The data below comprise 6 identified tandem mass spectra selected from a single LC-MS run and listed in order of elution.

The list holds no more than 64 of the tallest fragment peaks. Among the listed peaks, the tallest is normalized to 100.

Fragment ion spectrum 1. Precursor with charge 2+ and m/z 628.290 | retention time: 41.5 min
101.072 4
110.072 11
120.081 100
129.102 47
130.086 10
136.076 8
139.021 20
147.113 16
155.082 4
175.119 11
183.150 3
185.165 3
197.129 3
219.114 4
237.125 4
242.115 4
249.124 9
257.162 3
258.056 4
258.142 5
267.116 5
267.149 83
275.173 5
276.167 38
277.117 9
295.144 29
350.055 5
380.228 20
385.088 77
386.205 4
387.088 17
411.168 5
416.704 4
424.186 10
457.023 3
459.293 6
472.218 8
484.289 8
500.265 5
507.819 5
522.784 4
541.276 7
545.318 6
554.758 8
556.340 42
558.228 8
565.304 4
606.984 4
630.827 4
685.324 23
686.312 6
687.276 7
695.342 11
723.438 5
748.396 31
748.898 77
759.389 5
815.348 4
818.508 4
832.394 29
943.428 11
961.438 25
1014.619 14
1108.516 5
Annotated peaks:
147.113 → y1 +K
275.173 → y2 +Q
541.276 → y4 +HE
685.324 → y6 +GS
832.394 → y7 +F
416.704 → y7++
961.438 → y8 +E
1108.516 → y9 +F
554.758 → y9++
295.144 → b2 +FF
424.186 → b3 +E
129.102 → y1-H2O
130.086 → y1-NH3
257.162 → y2-H2O
258.142 → y2-NH3
386.205 → y3-H2O
943.428 → y8-H2O
472.218 → y8-H2O++
267.149 → a2
249.124 → int(FE-CO)
277.117 → int(FE)
101.072 → immonium Q
110.072 → immonium H
120.081 → immonium F
Peptide call: FFEFGSHEQK, very strong

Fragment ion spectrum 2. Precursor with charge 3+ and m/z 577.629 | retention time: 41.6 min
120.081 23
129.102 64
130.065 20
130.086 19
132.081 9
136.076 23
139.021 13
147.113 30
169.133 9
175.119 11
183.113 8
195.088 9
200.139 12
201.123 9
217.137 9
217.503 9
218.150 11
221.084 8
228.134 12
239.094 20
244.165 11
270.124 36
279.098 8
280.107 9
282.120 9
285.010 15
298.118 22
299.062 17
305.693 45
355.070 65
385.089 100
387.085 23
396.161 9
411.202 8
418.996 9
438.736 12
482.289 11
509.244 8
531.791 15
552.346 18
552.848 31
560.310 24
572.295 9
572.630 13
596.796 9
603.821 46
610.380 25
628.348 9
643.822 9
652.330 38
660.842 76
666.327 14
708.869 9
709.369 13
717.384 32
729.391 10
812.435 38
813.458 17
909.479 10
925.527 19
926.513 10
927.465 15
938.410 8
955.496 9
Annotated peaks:
147.113 → y1 +K
218.150 → y2 +A
610.380 → y5 +VRH
305.693 → y5++
812.435 → y7 +SD
925.527 → y8 +I
531.791 → y9++ +H
603.821 → y11++ +SG
660.842 → y12++ +N
717.384 → y13++ +L
298.118 → b2 +[-17.0265]-QW
411.202 → b3 +L
129.102 → y1-H2O
130.086 → y1-NH3
200.139 → y2-H2O
201.123 → y2-NH3
652.330 → y12-NH3++
708.869 → y13-NH3++
280.107 → b2-H2O
270.124 → a2
195.088 → int(GH)
228.134 → int(LN)
282.120 → int(SGH)
396.161 → int(NSGH)
709.369 → y13-NH3++ isotope
Peptide call: [-17.0265]-QWLNSGHISDVRHAK, very strong

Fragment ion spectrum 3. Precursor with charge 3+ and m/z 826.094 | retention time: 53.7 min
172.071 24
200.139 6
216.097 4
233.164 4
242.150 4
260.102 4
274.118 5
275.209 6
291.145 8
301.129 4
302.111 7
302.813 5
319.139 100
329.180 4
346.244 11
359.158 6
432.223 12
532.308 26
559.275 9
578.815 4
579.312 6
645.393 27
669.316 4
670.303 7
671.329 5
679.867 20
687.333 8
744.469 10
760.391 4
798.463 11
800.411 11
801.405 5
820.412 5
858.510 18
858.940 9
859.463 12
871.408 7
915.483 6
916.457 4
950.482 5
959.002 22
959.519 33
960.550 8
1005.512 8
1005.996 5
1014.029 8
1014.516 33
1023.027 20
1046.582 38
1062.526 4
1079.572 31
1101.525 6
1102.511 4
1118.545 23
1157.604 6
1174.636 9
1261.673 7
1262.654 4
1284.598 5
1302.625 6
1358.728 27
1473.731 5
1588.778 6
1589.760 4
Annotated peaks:
275.209 → y2 +KK
346.244 → y3 +A
532.308 → y5 +GE
645.393 → y6 +L
744.469 → y7 +V
858.510 → y8 +N
1046.582 → y10 +ST
1174.636 → y11 +Q
1261.673 → y12 +S
1358.728 → y13 +P
679.867 → y13++
1588.778 → y15 +DD
858.940 → y16++ +K
915.483 → y17++ +L
959.002 → y18++ +S
1023.027 → y19++ +Q
1079.572 → y20++ +I
172.071 → b2 +NG
319.139 → b3 +F
432.223 → b4 +I
760.391 → b7 +QSL
1118.545 → b10 +KDD
1302.625 → b12 +PS
1101.525 → b21++
1157.604 → y11-NH3
578.815 → y11-H2O++
579.312 → y11-NH3++
950.482 → y18-NH3++
1014.029 → y19-H2O++
1014.516 → y19-NH3++
301.129 → b3-H2O
302.111 → b3-NH3
291.145 → a3
820.412 → parent-NH3+++
200.139 → int(AK)
216.097 → int(QS)
242.150 → int(IQ)
329.180 → int(IQS)
359.158 → int(KDD)
Peptide call: NGFIQSLKDDPSQSTNVLGEAKK, very strong

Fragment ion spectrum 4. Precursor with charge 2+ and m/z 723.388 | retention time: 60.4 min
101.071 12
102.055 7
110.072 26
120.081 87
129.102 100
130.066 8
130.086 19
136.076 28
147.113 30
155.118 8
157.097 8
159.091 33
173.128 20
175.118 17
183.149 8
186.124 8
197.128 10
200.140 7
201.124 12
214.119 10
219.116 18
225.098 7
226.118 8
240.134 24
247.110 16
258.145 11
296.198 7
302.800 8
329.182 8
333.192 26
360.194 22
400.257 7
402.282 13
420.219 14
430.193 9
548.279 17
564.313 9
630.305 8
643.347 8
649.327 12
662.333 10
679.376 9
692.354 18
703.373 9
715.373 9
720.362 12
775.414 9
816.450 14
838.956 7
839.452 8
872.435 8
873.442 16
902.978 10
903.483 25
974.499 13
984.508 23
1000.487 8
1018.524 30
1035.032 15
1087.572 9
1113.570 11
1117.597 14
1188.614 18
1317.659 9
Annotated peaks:
147.113 → y1 +K
333.192 → y2 +W
703.373 → y5 +EQL
816.450 → y6 +L
1018.524 → y8 +SD
1117.597 → y9 +V
1188.614 → y10 +A
1317.659 → y11 +E
258.145 → b2 +KE
329.182 → b3 +A
630.305 → b6 +VSD
872.435 → b8 +LE
1000.487 → b9 +Q
1113.570 → b10 +L
129.102 → y1-H2O
130.086 → y1-NH3
240.134 → b2-H2O
548.279 → b10-H2O++
101.071 → immonium Q
102.055 → immonium E
159.091 → immonium W
Peptide call: KEAVSDLEQLWK, very strong

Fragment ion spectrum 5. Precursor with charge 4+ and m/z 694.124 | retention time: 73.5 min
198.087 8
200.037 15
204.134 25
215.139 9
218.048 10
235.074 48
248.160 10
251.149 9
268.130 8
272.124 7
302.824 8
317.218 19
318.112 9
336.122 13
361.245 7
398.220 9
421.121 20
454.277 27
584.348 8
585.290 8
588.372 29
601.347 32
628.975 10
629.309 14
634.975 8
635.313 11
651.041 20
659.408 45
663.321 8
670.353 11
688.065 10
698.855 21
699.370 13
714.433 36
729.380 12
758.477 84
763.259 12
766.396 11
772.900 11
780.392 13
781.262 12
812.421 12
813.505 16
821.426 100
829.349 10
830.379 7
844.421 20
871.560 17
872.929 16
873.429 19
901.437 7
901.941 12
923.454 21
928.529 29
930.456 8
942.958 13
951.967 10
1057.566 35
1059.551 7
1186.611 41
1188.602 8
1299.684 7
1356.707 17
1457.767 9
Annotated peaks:
248.160 → y2 +TK
361.245 → y3 +I
588.372 → y6 +GGL
659.408 → y7 +A
758.477 → y8 +V
871.560 → y9 +I
670.353 → b11++
698.855 → b12++ +G
780.392 → b13++ +Y
844.421 → b14++ +Q
901.437 → b15++ +N
951.967 → b16++ +T
634.975 → b16+++
729.380 → b19+++ +IVA
942.958 → b16-H2O++
635.313 → b16+++ isotope
901.941 → b15++ isotope
Peptide call: WAKPKELEDLEGYQNTIVAGGLITK, strong

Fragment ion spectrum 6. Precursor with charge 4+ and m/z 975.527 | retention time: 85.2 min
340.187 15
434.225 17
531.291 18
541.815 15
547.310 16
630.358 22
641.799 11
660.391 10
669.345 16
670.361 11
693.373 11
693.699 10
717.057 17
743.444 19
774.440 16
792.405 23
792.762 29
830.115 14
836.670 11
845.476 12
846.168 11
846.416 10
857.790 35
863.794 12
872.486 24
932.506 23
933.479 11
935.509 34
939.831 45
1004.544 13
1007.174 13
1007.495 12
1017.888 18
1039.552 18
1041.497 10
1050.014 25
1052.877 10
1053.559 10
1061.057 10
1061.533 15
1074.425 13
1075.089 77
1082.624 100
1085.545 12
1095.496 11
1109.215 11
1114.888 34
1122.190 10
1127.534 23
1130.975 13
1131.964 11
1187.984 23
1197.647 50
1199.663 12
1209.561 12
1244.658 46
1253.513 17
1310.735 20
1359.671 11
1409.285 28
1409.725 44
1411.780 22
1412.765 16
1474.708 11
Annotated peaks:
531.291 → y5
630.358 → y6 +V
743.444 → y7 +I
872.486 → y8 +E
1082.624 → y10 +PL
541.815 → y10++
1197.647 → y11 +D
1310.735 → y12 +L
1411.780 → y13 +T
1199.663 → b11
935.509 → b17++
1039.552 → b19++ +HA
693.373 → b19+++
717.057 → b20+++ +A
792.405 → b22+++ +PE
1244.658 → b23++ +I
830.115 → b23+++
863.794 → b24+++ +T
939.831 → b26+++ +LD
1052.877 → b29+++ +PLE
340.187 → int(PEI)
669.345 → int(PEITLD)
Peptide call: VTVMNRVLNATVQRTADHAAPEITLDPLEIVGGEIR, strong

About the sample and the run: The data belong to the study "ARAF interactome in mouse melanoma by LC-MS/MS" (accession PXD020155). Organism of origin: Mus musculus. Sample conditions: strain: NRAS-mutated mouse melanoma cells; material: cultured melanoma cells; medium: HAM F-12 with 10% fetal bovine serum; extract: anti-ARAF immunoprecipitation, on-bead tryptic digest. Peptides were generated by digestion with trypsin. Which instrument and fragmentation? Q Exactive HF-X and HCD.